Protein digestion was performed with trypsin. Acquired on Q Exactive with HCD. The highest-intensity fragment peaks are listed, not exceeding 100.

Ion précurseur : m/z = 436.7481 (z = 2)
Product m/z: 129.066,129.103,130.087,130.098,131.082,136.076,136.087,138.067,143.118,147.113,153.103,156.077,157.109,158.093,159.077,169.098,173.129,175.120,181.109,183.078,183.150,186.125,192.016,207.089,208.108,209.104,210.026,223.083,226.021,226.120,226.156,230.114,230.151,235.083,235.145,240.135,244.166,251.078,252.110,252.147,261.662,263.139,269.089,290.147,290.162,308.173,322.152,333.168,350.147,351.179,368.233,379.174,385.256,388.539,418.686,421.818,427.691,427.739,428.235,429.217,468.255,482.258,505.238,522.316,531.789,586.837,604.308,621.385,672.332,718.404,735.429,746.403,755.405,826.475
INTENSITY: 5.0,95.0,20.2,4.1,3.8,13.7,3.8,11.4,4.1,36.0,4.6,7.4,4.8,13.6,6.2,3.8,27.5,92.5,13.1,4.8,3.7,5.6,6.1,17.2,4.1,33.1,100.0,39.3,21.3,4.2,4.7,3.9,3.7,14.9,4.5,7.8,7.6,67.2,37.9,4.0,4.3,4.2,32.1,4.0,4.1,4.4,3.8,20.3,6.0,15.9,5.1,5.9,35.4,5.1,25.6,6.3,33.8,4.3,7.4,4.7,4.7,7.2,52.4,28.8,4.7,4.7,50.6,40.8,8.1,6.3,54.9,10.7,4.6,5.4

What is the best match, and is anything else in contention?
HNVHPLR (firm)

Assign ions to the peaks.
175.120 is y1 | 385.256 is y3 | 522.316 is y4 | 261.662 is y4^2+ | 621.385 is y5 | 735.429 is y6 | 252.110 is b2 | 351.179 is b3 | 157.109 is y1-18 | 158.093 is y1-17 | 368.233 is y3-17 | 718.404 is y6-17 | 235.083 is b2-17 | 333.168 is b3-18 | 427.739 is prec-18^2+ | 428.235 is prec-17^2+

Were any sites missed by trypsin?
Zero.

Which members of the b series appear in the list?
b2 and b3.

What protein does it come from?
Solute carrier family 35 member F6 (SLC35F6, Q8N357), residues 204 to 210.

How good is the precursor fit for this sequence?
We calculate m/z 436.7461, so the error is +4.6 ppm.